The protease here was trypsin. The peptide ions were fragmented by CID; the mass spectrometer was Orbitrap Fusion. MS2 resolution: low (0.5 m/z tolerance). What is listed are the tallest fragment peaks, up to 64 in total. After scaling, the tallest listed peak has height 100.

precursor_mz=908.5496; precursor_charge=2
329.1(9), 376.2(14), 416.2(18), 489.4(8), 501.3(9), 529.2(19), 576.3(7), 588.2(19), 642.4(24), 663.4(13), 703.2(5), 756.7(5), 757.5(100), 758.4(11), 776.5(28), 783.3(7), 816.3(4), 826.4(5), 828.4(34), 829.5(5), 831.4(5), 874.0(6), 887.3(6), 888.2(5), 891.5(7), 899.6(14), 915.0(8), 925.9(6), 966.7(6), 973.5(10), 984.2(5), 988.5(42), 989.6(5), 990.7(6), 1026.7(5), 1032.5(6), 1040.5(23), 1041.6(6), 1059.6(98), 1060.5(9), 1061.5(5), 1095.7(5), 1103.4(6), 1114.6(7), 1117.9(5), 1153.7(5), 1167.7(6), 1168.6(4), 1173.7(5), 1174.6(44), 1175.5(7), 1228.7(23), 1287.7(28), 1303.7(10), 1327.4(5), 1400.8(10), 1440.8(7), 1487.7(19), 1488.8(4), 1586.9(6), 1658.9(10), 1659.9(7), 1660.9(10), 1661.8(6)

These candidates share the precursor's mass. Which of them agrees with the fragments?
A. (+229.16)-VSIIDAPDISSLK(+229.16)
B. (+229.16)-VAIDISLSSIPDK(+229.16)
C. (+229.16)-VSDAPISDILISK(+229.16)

Final answer: A, (+229.16)-VSIIDAPDISSLK(+229.16). Matched fragment ions of the b and y series: 24 for A, 9 for B and 9 for C.

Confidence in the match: 0.99
What each peak is: 757.5 = b(5); 1059.6 = y(8); 1174.6 = y(9); 988.5 = y(7); 828.4 = b(6); 776.5 = y(5); 1287.7 = y(10); 642.4 = b(4); 1040.5 = b(8); 529.2 = b(3); 588.2 = y(9)²⁺; 1487.7 = y(12); 416.2 = b(2); 899.6 = p-H2O²⁺; 376.2 = y(1); 663.4 = y(4); 1400.8 = y(11); 501.3 = a(3); 1060.5 = y(8) iso1; 329.1 = b(1); 489.4 = y(2); 1175.5 = y(9) iso1; 1440.8 = b(12); 891.5 = y(6); 576.3 = y(3); 989.6 = y(7) iso1; 829.5 = b(6) iso1; 1153.7 = b(9); 1488.8 = y(12) iso1